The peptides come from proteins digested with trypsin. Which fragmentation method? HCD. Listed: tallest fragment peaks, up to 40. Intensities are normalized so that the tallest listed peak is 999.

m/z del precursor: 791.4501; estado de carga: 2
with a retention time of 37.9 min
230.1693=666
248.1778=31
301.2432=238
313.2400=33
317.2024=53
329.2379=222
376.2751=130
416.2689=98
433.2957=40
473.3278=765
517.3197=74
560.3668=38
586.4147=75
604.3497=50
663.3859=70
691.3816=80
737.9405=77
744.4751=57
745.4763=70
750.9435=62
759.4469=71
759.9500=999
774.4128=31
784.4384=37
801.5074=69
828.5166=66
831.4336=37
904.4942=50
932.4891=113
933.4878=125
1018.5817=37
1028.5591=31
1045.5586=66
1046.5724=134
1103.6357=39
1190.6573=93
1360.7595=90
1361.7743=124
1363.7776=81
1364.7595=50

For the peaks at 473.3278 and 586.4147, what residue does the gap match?
Here the gap is 113.0869, a match for leucine or isoleucine (L/I) with its residue mass of 113.0841.

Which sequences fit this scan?
(+229.16)-VSTSSM(+15.99)GTLPK(+229.16) (very high)

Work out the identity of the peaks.
376.2751 -> y1 +K(+229.16), 473.3278 -> y2 +P, 586.4147 -> y3 +L, 744.4751 -> y5 +GT, 329.2379 -> b1 +(+229.16)-V, 416.2689 -> b2 +S, 517.3197 -> b3 +T, 604.3497 -> b4 +S, 691.3816 -> b5 +S, 774.4128 -> b6-CH4SO, 932.4891 -> b8-CH4SO, 301.2432 -> a1, 663.3859 -> a5, 759.4469 -> p-CH4SO++, 230.1693 -> cleaved tag, 933.4878 -> b8-CH4SO isotope

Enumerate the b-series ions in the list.
b1, b2, b3, b4 and b5.